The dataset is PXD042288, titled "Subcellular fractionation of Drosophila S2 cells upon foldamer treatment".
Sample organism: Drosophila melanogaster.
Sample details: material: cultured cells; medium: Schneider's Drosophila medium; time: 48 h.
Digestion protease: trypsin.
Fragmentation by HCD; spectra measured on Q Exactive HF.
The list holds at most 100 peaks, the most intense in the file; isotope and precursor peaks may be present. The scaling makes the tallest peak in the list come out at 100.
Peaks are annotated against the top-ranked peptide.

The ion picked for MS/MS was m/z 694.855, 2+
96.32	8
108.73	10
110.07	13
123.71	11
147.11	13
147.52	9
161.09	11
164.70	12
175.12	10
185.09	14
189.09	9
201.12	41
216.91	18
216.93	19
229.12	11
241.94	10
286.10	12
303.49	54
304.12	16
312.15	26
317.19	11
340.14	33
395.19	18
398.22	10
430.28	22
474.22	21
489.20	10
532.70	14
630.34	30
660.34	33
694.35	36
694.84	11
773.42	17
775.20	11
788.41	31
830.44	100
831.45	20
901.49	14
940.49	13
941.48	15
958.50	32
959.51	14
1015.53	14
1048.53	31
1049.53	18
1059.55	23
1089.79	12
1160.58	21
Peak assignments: 830.44 y8; 201.12 a2; 660.34 y6; 958.50 y9; 630.34 y12++; 312.15 b3-H2O; 1059.55 y10; 430.28 y4; 1160.58 y11; 773.42 y7; 941.48 y9-NH3; 940.49 y9-H2O; 317.19 y3; 229.12 b2; 175.12 y1
Top hit: EVTTQGLDDLAAR
Assignment confidence: 99%
PTMs: none; Formula: C57H97N17O23; Monoisotopic mass: 1387.6943 Da; Matched intensity: 42%; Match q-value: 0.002; Measured neutral mass: 1387.695 Da